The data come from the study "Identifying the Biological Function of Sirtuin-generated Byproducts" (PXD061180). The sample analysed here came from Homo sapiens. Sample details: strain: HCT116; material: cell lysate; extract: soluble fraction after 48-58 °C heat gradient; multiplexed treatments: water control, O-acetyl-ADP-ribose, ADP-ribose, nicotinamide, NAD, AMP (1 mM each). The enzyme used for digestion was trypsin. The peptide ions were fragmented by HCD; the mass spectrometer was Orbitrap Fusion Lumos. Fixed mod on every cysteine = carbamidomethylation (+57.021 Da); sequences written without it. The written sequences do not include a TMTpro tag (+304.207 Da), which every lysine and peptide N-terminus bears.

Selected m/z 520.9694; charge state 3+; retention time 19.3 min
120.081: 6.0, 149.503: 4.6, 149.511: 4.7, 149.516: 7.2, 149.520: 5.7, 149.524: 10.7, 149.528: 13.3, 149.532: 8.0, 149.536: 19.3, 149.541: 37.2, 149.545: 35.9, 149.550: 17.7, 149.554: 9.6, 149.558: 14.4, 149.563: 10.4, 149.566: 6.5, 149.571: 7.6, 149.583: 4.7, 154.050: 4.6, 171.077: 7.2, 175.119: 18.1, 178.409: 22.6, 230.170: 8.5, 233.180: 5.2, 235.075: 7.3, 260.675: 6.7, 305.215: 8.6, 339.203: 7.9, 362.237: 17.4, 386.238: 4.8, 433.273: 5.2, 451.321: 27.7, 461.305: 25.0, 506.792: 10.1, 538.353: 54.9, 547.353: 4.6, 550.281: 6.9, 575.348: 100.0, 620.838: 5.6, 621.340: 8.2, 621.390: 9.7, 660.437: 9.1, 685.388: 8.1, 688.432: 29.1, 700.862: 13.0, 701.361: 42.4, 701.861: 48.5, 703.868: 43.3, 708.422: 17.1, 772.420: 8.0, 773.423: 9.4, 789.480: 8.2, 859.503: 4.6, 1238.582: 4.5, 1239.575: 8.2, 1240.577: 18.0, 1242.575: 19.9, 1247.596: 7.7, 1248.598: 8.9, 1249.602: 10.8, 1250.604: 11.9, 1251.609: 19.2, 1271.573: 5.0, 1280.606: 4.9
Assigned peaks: 451.321 y1 +K, 538.353 y2 +S, 685.388 y3 +M[Oxidation], 772.420 y4 +S, 362.237 b1 +G, 461.305 b2 +V, 575.348 b3 +N, 688.432 b4 +L, 789.480 b5 +T, 260.675 y2-18^2, 621.390 y3-64, 708.422 y4-64, 547.353 a3, 660.437 a4, 305.215 intact tag
Possible peptides: {"GVNLTSM[Oxidation]SK": "99%"}
Modifications: oxidation on M7
Calculated mass: 1559.8838 Da
Precursor mass error: +1.6 ppm
Backbone bonds with an ion: 8 of 8
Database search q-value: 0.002
Protein's organism: Homo sapiens
Measured neutral mass: 1559.886 Da
Specificity: one end was not made by the enzyme
Order taken from the database: none